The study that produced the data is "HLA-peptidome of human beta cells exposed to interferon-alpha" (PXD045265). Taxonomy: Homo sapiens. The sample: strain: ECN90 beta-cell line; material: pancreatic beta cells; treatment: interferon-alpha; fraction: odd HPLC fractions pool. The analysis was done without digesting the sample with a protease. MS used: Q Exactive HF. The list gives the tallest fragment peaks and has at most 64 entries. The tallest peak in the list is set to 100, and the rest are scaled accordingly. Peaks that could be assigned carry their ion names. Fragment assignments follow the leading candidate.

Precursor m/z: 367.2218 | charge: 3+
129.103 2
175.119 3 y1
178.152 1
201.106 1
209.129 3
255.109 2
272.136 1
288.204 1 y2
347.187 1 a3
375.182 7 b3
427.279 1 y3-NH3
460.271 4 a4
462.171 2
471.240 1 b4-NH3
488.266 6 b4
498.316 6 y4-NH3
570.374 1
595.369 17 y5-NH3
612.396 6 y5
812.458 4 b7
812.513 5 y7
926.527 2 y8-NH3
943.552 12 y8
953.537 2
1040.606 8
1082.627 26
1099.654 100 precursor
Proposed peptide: RMSLPARLR
Match confidence: 99%
PTMs: none
Elemental formula: C46H86N18O11S
Error: -0.8 ppm
Backbone bonds with an ion: 6 of 8
From protein: Protein Shroom1 (SHROOM1, Q2M3G4)
Residues: 164-172
Organism: Homo sapiens
Order not shown by the fragments: P5-R7